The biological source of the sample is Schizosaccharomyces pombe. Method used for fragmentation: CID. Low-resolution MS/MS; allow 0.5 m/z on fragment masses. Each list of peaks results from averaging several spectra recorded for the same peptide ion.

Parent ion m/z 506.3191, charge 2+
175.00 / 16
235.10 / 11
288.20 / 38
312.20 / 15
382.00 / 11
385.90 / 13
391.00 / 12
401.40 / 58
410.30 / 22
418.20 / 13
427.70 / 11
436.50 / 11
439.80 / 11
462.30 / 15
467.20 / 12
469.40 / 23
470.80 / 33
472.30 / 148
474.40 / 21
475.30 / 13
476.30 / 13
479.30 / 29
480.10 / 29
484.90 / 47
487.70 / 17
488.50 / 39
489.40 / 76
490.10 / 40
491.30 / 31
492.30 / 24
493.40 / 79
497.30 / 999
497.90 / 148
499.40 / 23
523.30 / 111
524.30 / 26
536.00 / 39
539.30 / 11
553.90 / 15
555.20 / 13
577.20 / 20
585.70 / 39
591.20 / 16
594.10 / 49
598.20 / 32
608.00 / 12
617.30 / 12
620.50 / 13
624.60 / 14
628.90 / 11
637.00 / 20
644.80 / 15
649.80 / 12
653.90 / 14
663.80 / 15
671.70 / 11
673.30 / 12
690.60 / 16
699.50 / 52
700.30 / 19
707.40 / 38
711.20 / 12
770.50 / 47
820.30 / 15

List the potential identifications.
QLANIALLR
Posterior probability: 99%

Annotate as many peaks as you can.
m/z 288.20: y2
m/z 401.40: y3
m/z 410.30: b4-NH3
m/z 472.30: y4
m/z 497.30: prec-H2O++
m/z 523.30: b5-NH3
m/z 524.30: b5-NH3 isotope
m/z 699.50: y6
m/z 707.40: b7-NH3
m/z 770.50: y7

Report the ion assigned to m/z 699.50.
m/z: 699.50 | Ion: y6 | Description: the last 6 residues (NIALLR), charge 1+

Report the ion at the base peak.
m/z 497.30 is prec-H2O++: the whole peptide after loss of water.

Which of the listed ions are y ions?
y2, y3, y4, y6 and y7.